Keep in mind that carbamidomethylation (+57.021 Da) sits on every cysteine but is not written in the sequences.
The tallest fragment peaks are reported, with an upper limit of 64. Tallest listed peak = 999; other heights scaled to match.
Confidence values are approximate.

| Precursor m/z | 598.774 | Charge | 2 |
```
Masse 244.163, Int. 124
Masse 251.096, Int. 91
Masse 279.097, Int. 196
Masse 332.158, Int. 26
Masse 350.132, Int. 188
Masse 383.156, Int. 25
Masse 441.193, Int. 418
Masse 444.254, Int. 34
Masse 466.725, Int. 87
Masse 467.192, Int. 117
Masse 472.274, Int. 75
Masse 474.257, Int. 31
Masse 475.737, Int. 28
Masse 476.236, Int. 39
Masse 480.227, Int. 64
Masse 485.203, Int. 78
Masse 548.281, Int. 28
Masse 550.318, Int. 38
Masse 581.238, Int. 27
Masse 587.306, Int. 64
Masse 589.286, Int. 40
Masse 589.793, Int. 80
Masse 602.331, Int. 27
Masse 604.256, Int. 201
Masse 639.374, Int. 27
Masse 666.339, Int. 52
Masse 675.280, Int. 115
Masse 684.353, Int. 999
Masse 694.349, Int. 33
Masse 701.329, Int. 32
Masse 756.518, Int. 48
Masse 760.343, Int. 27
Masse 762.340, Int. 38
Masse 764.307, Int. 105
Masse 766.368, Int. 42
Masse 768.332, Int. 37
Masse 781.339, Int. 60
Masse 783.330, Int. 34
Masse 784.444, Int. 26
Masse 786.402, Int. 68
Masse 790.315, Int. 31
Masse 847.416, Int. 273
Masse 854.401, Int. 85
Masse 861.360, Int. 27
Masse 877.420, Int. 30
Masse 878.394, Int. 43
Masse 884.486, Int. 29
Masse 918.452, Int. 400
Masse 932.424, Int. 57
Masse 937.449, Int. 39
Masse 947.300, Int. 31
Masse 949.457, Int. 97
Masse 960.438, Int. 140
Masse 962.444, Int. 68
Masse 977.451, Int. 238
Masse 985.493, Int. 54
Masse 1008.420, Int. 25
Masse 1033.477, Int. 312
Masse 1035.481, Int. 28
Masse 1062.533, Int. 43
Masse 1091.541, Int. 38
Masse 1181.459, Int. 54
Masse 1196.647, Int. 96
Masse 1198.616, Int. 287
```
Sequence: YDAYPDLDPK (very high, 99%)
Mods: none
Calculated mass: 1195.5397 Da
Precursor neutral mass: 1195.533 Da
Specificity: one end was not made by the enzyme
Order taken from the database: L7-D8, P9-K10
Annotation: {"684.353": "y6", "441.193": "int(PDLD)", "918.452": "y8", "1033.477": "y9", "847.416": "y7", "279.097": "b2", "350.132": "b3", "244.163": "y2", "472.274": "y4", "587.306": "y5", "666.339": "y6-H2O", "332.158": "int(AYP)"}

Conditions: Protease for the digest: trypsin. The instrument was timsTOF Pro.